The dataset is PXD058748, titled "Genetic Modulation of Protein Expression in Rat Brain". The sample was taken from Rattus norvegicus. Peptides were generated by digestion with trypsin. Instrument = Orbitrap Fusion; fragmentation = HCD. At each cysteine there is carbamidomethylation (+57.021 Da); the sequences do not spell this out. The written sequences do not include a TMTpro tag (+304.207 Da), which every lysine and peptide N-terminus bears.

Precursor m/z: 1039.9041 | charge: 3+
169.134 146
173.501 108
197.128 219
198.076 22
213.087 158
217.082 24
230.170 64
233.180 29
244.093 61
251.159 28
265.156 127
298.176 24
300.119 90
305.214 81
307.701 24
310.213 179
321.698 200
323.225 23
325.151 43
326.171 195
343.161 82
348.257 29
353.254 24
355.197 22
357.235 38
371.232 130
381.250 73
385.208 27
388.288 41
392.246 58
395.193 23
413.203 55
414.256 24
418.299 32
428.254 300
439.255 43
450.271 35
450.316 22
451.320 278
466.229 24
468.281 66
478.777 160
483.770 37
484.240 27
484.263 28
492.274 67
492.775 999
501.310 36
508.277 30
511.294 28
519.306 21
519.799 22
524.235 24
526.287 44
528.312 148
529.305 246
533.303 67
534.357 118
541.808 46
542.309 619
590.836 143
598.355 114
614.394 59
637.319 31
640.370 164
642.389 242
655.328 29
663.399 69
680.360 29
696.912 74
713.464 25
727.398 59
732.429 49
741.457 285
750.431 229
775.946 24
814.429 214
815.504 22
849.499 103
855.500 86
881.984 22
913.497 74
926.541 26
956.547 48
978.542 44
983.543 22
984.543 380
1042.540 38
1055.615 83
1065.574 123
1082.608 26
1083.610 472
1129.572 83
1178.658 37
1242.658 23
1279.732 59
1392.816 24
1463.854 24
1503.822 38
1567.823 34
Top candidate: SHLVNEVPVLASPDLLSEVSEM(+15.99)K (99%)
Theoretical neutral mass: 3116.6924 Da; Bond coverage: 21 of 22; Neutral mass: 3116.690 Da; Residues the ladder does not order: P13-D14
Peak identities: 492.78 is b6²⁺; 542.31 is b7²⁺; 1083.61 is b7; 984.54 is b6; 428.25 is b5²⁺; 741.46 is b4; 451.32 is y1; 529.31 is b2; 642.39 is b3; 750.43 is y4-CH4SO; 197.13 is internal-VP; 814.43 is y4; 321.70 is b3²⁺; 326.17 is internal-EVP; 310.21 is internal-PVL; 640.37 is b9²⁺; 213.09 is internal-PD; 169.13 is internal-VP-CO; 590.84 is b8²⁺; 371.23 is b4²⁺; 265.16 is b2²⁺; 1065.57 is y7-CH4SO; 534.36 is y2-CH4SO; 598.36 is y2; 849.50 is y5-CH4SO; 300.12 is internal-SPD; 855.50 is b5; 1055.62 is a7; 1129.57 is y7; 343.16 is internal-VNE; 305.21 is whole tag; 913.50 is y5; 696.91 is b10²⁺; 381.25 is internal-PVLA; 663.40 is y3-CH4SO; 533.30 is b7-H2O²⁺; 468.28 is internal-PVLAS; 244.09 is internal-NE; 614.39 is a3; 727.40 is y3; 1279.73 is b9; 392.25 is b1; 413.20 is internal-SPDL; 732.43 is b11²⁺; 956.55 is a6; 526.29 is internal-PDLLS; 978.54 is y6-CH4SO; 325.15 is internal-VNE-H2O; 439.26 is internal-PDLL; 1503.82 is y11-CH4SO; 1042.54 is y6; 1178.66 is y8-CH4SO; 483.77 is b6-H2O²⁺; 501.31 is a2; 1567.82 is y11; 655.33 is internal-PDLLSE; 511.29 is b2-H2O; 484.26 is b6-NH3²⁺; 713.46 is a4; 775.95 is b12²⁺; 1463.85 is b11; 1392.82 is b10; 217.08 is internal-SE; 1242.66 is y8; 355.20 is y3-H2O²⁺; 881.98 is b14²⁺